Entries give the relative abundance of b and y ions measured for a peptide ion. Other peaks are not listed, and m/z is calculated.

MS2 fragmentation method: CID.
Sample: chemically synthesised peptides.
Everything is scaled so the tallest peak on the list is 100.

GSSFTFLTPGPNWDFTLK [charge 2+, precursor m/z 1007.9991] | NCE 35
• (361.2445,1) y3
• (379.1612,1) b4
• (480.2089,1) b5
• (508.3130,3) y4
• (539.2719,1) y9^2
• (587.7982,1) y10^2
• (623.3399,2) y5
• (627.2773,1) b6
• (638.3220,2) y11^2
• (740.3614,5) b7
• (768.3983,1) y13^2
• (809.4192,2) y6
• (818.9221,1) y14^2
• (841.4091,19) b8
• (923.4622,1) y7
• (938.4618,1) b9
• (979.4883,2) y17^2
• (995.4833,2) b10
• (1020.5149,2) y8
• (1077.5364,6) y9
• (1092.5360,1) b11
• (1174.5891,100) y10
• (1206.5790,1) b12
• (1275.6368,29) y11
• (1388.7208,9) y12
• (1392.6583,2) b13
• (1507.6852,1) b14
• (1535.7893,4) y13
• (1636.8369,1) y14
• (1654.7537,1) b15
• (1755.8013,2) b16
• (1868.8854,3) b17
• (1870.9374,1) y16

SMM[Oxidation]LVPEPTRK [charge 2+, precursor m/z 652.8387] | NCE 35
• (219.0798,1) b2
• (303.2139,1) y2
• (364.2085,1) y6^2
• (366.1152,7) b3
• (404.2616,1) y3
• (470.2847,1) y8^2
• (479.1992,17) b4
• (501.3144,10) y4
• (543.8024,9) y9^2
• (578.2676,22) b5
• (609.3227,6) y10^2
• (630.3569,8) y5
• (675.3204,1) b6
• (727.4097,100) y6
• (804.3630,2) b7
• (826.4781,8) y7
• (901.4158,1) b8
• (939.5622,4) y8
• (1002.4634,1) b9
• (1086.5975,1) y9
• (1158.5646,4) b10
• (1217.6381,1) y10

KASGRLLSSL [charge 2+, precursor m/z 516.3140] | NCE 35
• (200.1394,5) b2
• (219.1339,6) y2
• (287.1714,3) b3
• (306.1660,3) y3
• (307.1927,1) b6^2
• (344.1928,1) b4
• (363.7347,7) b7^2
• (373.2320,5) y7^2
• (407.2507,13) b8^2
• (419.2500,7) y4
• (450.7667,100) b9^2
• (452.2665,7) y9^2
• (500.2939,4) b5
• (532.3341,1) y5
• (613.3780,3) b6
• (688.4352,1) y6
• (726.4621,11) b7
• (745.4567,8) y7
• (813.4941,3) b8
• (832.4887,42) y8
• (900.5261,10) b9
• (903.5258,62) y9

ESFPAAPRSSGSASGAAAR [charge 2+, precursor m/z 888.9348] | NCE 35
• (317.1932,1) y3
• (364.1503,1) b3
• (374.1908,1) y9^2
• (445.2518,2) y5
• (461.2031,1) b4
• (461.2229,1) y11^2
• (472.2352,2) b9^2
• (532.2402,4) b5
• (532.2838,4) y6
• (539.2734,1) y12^2
• (544.2620,2) b11^2
• (587.7780,6) b12^2
• (587.7998,6) y13^2
• (603.2773,5) b6
• (603.3209,5) y7
• (623.2966,4) b13^2
• (623.3184,4) y14^2
• (666.8126,1) b14^2
• (690.3529,3) y8
• (695.3233,4) b15^2
• (700.3301,2) b7
• (707.3633,13) y16^2
• (730.8419,2) b16^2
• (747.3744,5) y9
• (766.3604,1) b17^2
• (780.8975,11) y17^2
• (801.8790,2) b18^2
• (824.4135,100) y18^2
• (834.4064,16) y10
• (856.4312,28) b8
• (921.4385,13) y11
• (943.4632,1) b9
• (1030.4952,1) b10
• (1077.5396,1) y12
• (1087.5167,1) b11
• (1174.5487,4) b12
• (1174.5923,4) y13
• (1245.5858,4) b13
• (1245.6294,4) y14
• (1316.6665,1) y15
• (1332.6179,3) b14
• (1389.6393,2) b15
• (1460.6764,2) b16
• (1531.7135,4) b17
• (1602.7507,9) b18
• (1647.8197,1) y18

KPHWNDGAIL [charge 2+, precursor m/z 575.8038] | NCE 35
• (226.1550,10) b2
• (245.1860,5) y2
• (316.2231,3) y3
• (332.1717,1) b5^2
• (363.2139,2) b3
• (373.2445,1) y4
• (389.6852,1) b6^2
• (418.1959,1) b7^2
• (453.7145,17) b8^2
• (463.2299,1) y8^2
• (488.2715,3) y5
• (510.2565,100) b9^2
• (549.2932,3) b4
• (602.3144,1) y6
• (663.3362,1) b5
• (778.3631,3) b6
• (788.3937,3) y7
• (835.3846,2) b7
• (906.4217,28) b8
• (925.4526,17) y8
• (1019.5057,5) b9
• (1022.5054,1) y9

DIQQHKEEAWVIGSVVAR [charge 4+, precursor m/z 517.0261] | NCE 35
• (173.1159,2) y3^2
• (175.1190,3) y1
• (222.6501,2) y4^2
• (229.1183,3) b2
• (246.1561,9) y2
• (250.8013,1) b6^3
• (266.1661,3) y5^2
• (294.6768,11) y6^2
• (345.2245,57) y3
• (351.2189,10) y7^2
• (357.1768,2) b3
• (360.5087,2) b9^3
• (375.6983,1) b6^2
• (400.7531,1) y8^2
• (422.5352,3) b10^3
• (444.2929,13) y4
• (455.5580,11) b11^3
• (481.9367,5) y13^3
• (493.7927,54) y9^2
• (504.7409,10) b8^2
• (512.2598,1) b13^3
• (529.3113,2) y10^2
• (531.3250,11) y5
• (540.2595,5) b9^2
• (541.2705,14) b14^3
• (570.3091,34) y15^3
• (574.2933,18) b15^3
• (588.3464,49) y6
• (593.8326,1) y11^2
• (607.3161,8) b16^3
• (612.9954,3) y16^3
• (622.2944,2) b5
• (633.2991,18) b10^2
• (650.6901,4) y17^3
• (658.3539,1) y12^2
• (682.8333,100) b11^2
• (701.4304,6) y7
• (722.4014,1) y13^2
• (739.3754,55) b12^2
• (750.3893,1) b6
• (767.8860,14) b13^2
• (790.9308,1) y14^2
• (800.4988,1) y8
• (811.4021,16) b14^2
• (860.9363,6) b15^2
• (879.4319,1) b7
• (910.4705,1) b16^2
• (975.5314,1) y17^2
• (1008.4745,1) b8
• (1057.6152,1) y10
• (1079.5116,1) b9

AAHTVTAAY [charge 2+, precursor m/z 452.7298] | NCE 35
• (143.0815,1) b2
• (182.0812,50) y1
• (191.0977,1) b4^2
• (253.1183,14) y2
• (280.1404,1) b3
• (291.1557,1) b6^2
• (324.1554,2) y3
• (326.6743,2) b7^2
• (362.1928,20) b8^2
• (381.1881,1) b4
• (381.6927,1) y7^2
• (417.2112,1) y8^2
• (425.2031,4) y4
• (480.2565,4) b5
• (524.2715,1) y5
• (581.3042,5) b6
• (625.3192,1) y6
• (652.3413,15) b7
• (723.3784,100) b8
• (762.3781,1) y7
• (833.4152,1) y8

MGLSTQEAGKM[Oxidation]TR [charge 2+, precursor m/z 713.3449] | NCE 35
• (276.1666,11) y2
• (302.1533,18) b3
• (340.1814,2) y6^2
• (389.1853,8) b4
• (404.7027,2) y7^2
• (423.2020,19) y3
• (468.7320,6) y8^2
• (490.2330,9) b5
• (502.2475,2) b10^2
• (519.2559,22) y9^2
• (551.2970,27) y4
• (562.7719,88) y10^2
• (575.7652,5) b11^2
• (608.3185,78) y5
• (618.2916,15) b6
• (619.3139,32) y11^2
• (626.2890,7) b12^2
• (647.8246,41) y12^2
• (679.3556,100) y6
• (747.3342,10) b7
• (808.3982,62) y7
• (818.3713,7) b8
• (875.3928,4) b9
• (936.4567,45) y8
• (1003.4877,16) b10
• (1037.5044,30) y9
• (1124.5365,16) y10
• (1150.5231,6) b11
• (1251.5708,6) b12
• (1294.6420,2) y12

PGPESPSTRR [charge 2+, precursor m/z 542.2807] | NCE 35
• (155.0815,11) b2
• (175.1190,28) y1
• (252.1343,7) b3
• (308.6799,1) y5^2
• (331.2201,1) y2
• (352.1959,66) y6^2
• (381.1768,62) b4
• (432.2677,9) y3
• (455.2249,10) b9^2
• (465.2436,100) y8^2
• (493.7543,45) y9^2
• (519.2997,18) y4
• (565.2617,2) b6
• (616.3525,18) y5
• (652.2937,4) b7
• (703.3846,68) y6
• (753.3414,2) b8
• (909.4424,56) b9
• (929.4799,8) y8
• (986.5014,5) y9

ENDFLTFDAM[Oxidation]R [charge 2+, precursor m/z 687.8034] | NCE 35
• (244.0928,1) b2
• (322.1544,3) y2
• (328.1471,1) y5^2
• (359.1198,3) b3
• (393.1915,9) y3
• (435.2129,1) y7^2
• (506.1881,5) b4
• (508.2184,36) y4
• (566.2606,1) y9^2
• (619.2722,18) b5
• (623.2820,1) y10^2
• (655.2868,55) y5
• (720.3199,7) b6
• (756.3345,100) y6
• (867.3883,4) b7
• (869.4186,38) y7
• (982.4153,3) b8
• (1016.4870,8) y8
• (1053.4524,1) b9
• (1131.5139,6) y9
• (1200.4878,1) b10
• (1245.5569,1) y10

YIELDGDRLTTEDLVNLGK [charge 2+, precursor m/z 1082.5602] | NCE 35
• (317.2183,7) y3
• (406.1973,8) b3
• (431.2613,30) y4
• (519.2813,2) b4
• (530.3297,27) y5
• (538.2745,12) b9^2
• (545.2930,3) y10^2
• (634.3083,15) b5
• (639.3223,9) b11^2
• (643.4138,59) y6
• (679.8856,21) y12^2
• (691.3297,8) b6
• (703.8436,6) b12^2
• (737.3990,7) y13^2
• (758.4407,32) y7
• (761.3570,21) b13^2
• (765.9097,49) y14^2
• (806.3567,8) b7
• (817.8990,8) b14^2
• (823.4232,11) y15^2
• (867.4332,20) b15^2
• (879.9653,42) y16^2
• (887.4833,17) y8
• (924.4547,24) b16^2
• (962.4578,19) b8
• (980.9968,35) b17^2
• (988.5309,32) y9
• (1009.5074,37) b18^2
• (1089.5786,4) y10
• (1176.5895,37) b10
• (1202.6627,10) y11
• (1277.6372,5) b11
• (1358.7638,39) y12
• (1406.6798,47) b12
• (1473.7908,8) y13
• (1521.7068,100) b13
• (1530.8123,27) y14
• (1634.7908,26) b14
• (1645.8391,1) y15
• (1733.8593,52) b15
• (1758.9232,3) y16
• (1847.9021,22) b16
• (1887.9658,10) y17
• (1960.9862,12) b17

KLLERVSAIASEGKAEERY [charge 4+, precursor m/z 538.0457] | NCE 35
• (182.0812,4) y1
• (214.1429,1) b5^3
• (234.1161,1) y3^2
• (242.1863,1) b2
• (247.1657,1) b6^3
• (276.1764,1) b7^3
• (299.8554,1) b8^3
• (320.7107,1) b5^2
• (334.1559,2) y5^2
• (337.5501,1) b9^3
• (338.1823,3) y2
• (355.2704,1) b3
• (356.8367,3) y9^3
• (361.2291,1) b10^3
• (370.2449,1) b6^2
• (380.5158,1) y10^3
• (398.2034,3) y6^2
• (413.7609,1) b7^2
• (418.2104,2) y11^3
• (426.7141,37) y7^2
• (433.2540,2) b12^3
• (441.8895,1) y12^3
• (449.2794,2) b8^2
• (452.2611,1) b13^3
• (467.2249,11) y3
• (484.3130,2) b4
• (491.2354,3) y8^2
• (505.8215,3) b9^2
• (541.3400,1) b10^2
• (555.9567,6) y15^3
• (561.6527,3) b16^3
• (570.2700,6) y10^2
• (584.8561,2) b11^2
• (596.2675,7) y4
• (598.9709,11) y16^3
• (604.6669,1) b17^3
• (626.8120,4) y11^2
• (636.6656,100) y17^3
• (640.4141,7) b5
• (649.3774,9) b12^2
• (656.7006,2) b18^3
• (662.3306,3) y12^2
• (667.3046,22) y5
• (677.8881,13) b13^2
• (705.8466,4) y13^2
• (739.4825,1) b6
• (741.9355,2) b14^2
• (755.3808,2) y14^2
• (795.3995,1) y6
• (826.5145,1) b7
• (833.4314,1) y15^2
• (852.4210,2) y7
• (897.5516,1) b8
• (906.4967,1) b17^2
• (954.4947,1) y17^2
• (981.4636,1) y8
• (984.5472,1) b18^2
• (1010.6357,1) b9
• (1068.4956,1) y9
• (1081.6729,1) b10
• (1139.5327,1) y10
• (1168.7048,1) b11
• (1297.7474,1) b12
• (1354.7689,1) b13

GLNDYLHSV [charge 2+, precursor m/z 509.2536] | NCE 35
• (171.1128,18) b2
• (205.1183,7) y2
• (228.1343,1) y4^2
• (285.1557,9) b3
• (309.6659,1) y5^2
• (342.1772,38) y3
• (367.1794,1) y6^2
• (400.1827,18) b4
• (407.1981,2) b7^2
• (424.2009,82) y7^2
• (450.7141,9) b8^2
• (455.2613,51) y4
• (480.7429,5) y8^2
• (563.2460,28) b5
• (618.3246,34) y5
• (676.3301,22) b6
• (733.3515,36) y6
• (813.3890,11) b7
• (847.3945,100) y7
• (900.4210,5) b8